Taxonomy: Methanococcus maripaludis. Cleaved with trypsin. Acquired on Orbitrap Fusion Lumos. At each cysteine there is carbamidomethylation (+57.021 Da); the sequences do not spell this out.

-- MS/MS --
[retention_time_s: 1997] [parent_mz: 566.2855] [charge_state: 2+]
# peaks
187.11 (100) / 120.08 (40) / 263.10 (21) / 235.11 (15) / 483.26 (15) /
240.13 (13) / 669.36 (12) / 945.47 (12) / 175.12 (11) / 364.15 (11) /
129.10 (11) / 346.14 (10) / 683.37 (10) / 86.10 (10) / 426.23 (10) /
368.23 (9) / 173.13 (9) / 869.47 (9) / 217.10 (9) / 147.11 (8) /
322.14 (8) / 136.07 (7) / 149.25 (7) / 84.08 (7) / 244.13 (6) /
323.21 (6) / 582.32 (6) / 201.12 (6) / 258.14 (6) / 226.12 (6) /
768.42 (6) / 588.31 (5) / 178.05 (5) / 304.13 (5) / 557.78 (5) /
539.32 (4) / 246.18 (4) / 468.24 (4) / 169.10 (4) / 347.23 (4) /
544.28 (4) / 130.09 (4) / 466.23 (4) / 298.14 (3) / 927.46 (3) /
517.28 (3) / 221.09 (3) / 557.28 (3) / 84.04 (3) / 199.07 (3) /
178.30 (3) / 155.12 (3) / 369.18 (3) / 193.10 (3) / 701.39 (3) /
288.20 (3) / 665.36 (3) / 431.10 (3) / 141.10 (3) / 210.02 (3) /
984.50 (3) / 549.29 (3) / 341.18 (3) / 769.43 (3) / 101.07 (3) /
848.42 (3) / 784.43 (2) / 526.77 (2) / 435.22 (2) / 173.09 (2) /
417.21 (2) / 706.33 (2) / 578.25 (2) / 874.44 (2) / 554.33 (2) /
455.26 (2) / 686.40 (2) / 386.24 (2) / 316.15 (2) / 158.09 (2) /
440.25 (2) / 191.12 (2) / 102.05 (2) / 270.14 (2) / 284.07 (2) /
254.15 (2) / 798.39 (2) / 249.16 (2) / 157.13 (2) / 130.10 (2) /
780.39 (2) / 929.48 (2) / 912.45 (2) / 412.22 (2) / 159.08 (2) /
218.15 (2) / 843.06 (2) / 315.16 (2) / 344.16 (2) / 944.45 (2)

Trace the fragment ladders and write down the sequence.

Precursor (2+) at m/z 566.2855: neutral mass 1130.556 Da.

y ions in order from the C-terminus, measured from water plus a proton (19.018):
y2 187.11: +168.09 = a gap that could be A + P
y3 258.14: +71.03 = A
y5 426.23: +168.09 = a gap that could be A + P
y6 554.33: +128.10 = K
y7 669.36: +115.03 = D
y8 768.42: +99.06 = V
y9 869.47: +101.05 = T
y10 984.50: +115.03 = D
Difference between MH+ and the last y ion: 147.06 = F

b series, N-terminal end first, starting from the mass of a proton (1.007):
b2 263.10: +262.09 = a gap that could be D + F, or M + M
b3 364.15: +101.05 = T
b5 578.25: +214.10 = a gap that could be D + V
b6 706.33: +128.08 = K
b 874.44: +168.11 = a gap (residues unknown)
b 945.47: +71.03 = A
Delta (MH+ - H2O - last b): 168.08 = a gap that could be A + P

Reading, N- to C-terminus: FDTVDK<gap 168.11>A<gap 168.09> (unresolved stretches are given as masses).

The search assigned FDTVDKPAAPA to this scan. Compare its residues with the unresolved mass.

- PA: calculated 168.090, observed 168.11
- PA: calculated 168.090, observed 168.09
The peptide's calculated mass is 1130.561 Da.

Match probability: 99%
Ion assignments: 84.08 is immonium K-17; 120.08 is immonium F; 169.10 is y2-18; 173.13 is internal TV-28; 187.11 is y2; 201.12 is internal TV; 235.11 is a2; 240.13 is y3-18; 244.13 is internal DK; 258.14 is y3; 263.10 is b2; 298.14 is internal DTV-18; 316.15 is internal DTV; 341.18 is internal DKP; 346.14 is b3-18; 364.15 is b3; 368.23 is internal KPAA; 412.22 is internal DKPA; 426.23 is y5; 554.33 is y6; 557.28 is prec-18(2+); 578.25 is b5; 669.36 is y7; 706.33 is b6; 768.42 is y8; 869.47 is y9; 874.44 is b8; 927.46 is b9-18; 945.47 is b9; 984.50 is y10